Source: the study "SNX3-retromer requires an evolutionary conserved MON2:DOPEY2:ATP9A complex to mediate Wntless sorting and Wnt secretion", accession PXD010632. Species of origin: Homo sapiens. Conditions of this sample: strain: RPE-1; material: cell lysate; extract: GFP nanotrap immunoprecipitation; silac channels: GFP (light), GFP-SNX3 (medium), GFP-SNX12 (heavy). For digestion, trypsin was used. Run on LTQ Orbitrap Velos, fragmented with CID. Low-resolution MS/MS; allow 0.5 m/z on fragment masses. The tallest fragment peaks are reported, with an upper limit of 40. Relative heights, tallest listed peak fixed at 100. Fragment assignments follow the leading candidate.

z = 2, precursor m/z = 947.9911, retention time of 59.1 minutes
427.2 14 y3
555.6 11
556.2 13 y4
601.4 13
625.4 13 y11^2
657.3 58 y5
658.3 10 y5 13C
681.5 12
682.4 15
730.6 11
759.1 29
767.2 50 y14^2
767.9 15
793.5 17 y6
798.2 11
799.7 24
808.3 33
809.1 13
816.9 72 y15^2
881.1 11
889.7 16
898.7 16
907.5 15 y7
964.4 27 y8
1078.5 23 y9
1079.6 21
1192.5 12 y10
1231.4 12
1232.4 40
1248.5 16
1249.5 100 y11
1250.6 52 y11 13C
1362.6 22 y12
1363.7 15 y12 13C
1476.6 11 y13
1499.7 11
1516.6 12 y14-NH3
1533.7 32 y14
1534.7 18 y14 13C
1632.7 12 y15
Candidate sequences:
1. VYVGNLGNNGNK[+8.0142]TELER[+10.0083] | near certain
Mods: a heavy SILAC label on K12 and a heavy SILAC label on R17; Chemical formula: C67[13C]12H129N19[15N]6O28; Share of listed intensity explained: 65%; Bond coverage: 13 of 16; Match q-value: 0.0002; Source protein: Serine/arginine-rich splicing factor 3 (SRSF3, P84103); Protein's organism: Homo sapiens